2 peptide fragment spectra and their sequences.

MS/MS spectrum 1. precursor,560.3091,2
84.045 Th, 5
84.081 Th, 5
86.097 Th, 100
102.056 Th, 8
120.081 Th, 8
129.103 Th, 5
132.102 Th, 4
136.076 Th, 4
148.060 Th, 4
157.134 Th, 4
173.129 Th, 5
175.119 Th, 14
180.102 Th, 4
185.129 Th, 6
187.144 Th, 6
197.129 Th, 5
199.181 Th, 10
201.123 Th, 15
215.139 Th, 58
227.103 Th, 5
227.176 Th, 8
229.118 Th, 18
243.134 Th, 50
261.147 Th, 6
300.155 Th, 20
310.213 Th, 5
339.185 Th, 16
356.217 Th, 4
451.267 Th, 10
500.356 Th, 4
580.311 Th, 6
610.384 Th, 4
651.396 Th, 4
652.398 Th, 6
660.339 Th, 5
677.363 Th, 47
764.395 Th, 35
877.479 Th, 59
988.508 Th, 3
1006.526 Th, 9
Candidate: LELSPELYR
Est. probability: 90%
Modified residues: none
Molecular formula: C51H82N12O16
Bonds covered: 7 of 8
Precursor neutral mass: 1118.604 Da
Peptide ends: one end was not made by the enzyme
Fragment matches:
  84.045 imm(E-H2O)
  86.097 imm(L/I)
  102.056 imm(E)
  136.076 imm(Y)
  173.129 internal-LS-CO
  175.119 y1
  201.123 internal-LS
  215.139 a2
  227.103 internal-PE
  243.134 b2
  339.185 y5 2+
  356.217 b3
  451.267 y3
  580.311 y4
  660.339 y5-NH3
  677.363 y5
  764.395 y6
  877.479 y7
  988.508 y8-H2O
  1006.526 y8

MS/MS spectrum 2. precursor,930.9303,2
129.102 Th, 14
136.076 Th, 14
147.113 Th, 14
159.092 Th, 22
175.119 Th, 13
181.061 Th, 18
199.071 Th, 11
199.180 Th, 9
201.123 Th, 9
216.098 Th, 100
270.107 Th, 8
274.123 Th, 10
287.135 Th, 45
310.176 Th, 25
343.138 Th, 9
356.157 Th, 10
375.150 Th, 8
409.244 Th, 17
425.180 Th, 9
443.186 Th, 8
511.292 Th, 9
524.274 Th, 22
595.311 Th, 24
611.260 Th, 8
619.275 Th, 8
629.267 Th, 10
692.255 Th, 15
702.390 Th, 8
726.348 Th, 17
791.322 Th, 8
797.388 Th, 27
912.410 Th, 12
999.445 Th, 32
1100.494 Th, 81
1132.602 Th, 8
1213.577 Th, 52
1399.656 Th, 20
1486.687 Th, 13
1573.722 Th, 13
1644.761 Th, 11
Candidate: SQASSWITSDAMADVYK via the M+1 peak
Est. probability: 99%
Modified residues: none
Molecular formula: C80H122N20O29S
Bonds covered: 15 of 16
Precursor neutral mass: 1859.846 Da (M+1 peak)
Fragment matches:
  129.102 y1-H2O
  136.076 imm(Y)
  147.113 y1
  159.092 imm(W)
  199.071 b2-NH3
  216.098 b2
  270.107 b3-NH3
  274.123 internal-AMA
  287.135 b3
  310.176 y2
  356.157 b4-H2O
  375.150 internal-TSDA
  409.244 y3
  443.186 b5-H2O
  524.274 y4
  595.311 y5
  629.267 b6-H2O
  726.348 y6
  797.388 y7
  912.410 y8
  999.445 y9
  1100.494 y10
  1213.577 y11
  1399.656 y12
  1486.687 y13
  1573.722 y14
  1644.761 y15

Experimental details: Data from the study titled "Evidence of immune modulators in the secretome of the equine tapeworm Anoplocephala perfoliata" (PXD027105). Adult equine tapeworms were maintained in vitro and their secretome was fractionated by size exclusion chromatography into extracellular vesicles (EVs) and EV-depleted excretory-secretory products (ESP). Proteomics profiled whole EVs, trypsin-shaved EV surface proteins and EV-depleted ESP to identify putative immune modulators, searched against a new de novo transcriptome. Sample details: organism: Anoplocephala perfoliata; material: excretory-secretory products (culture supernatant of adult worms); medium: supplemented DMEM; time: 5 h in vitro maintenance. Digestion enzyme: trypsin. Mass spectrometer: Q Exactive HF.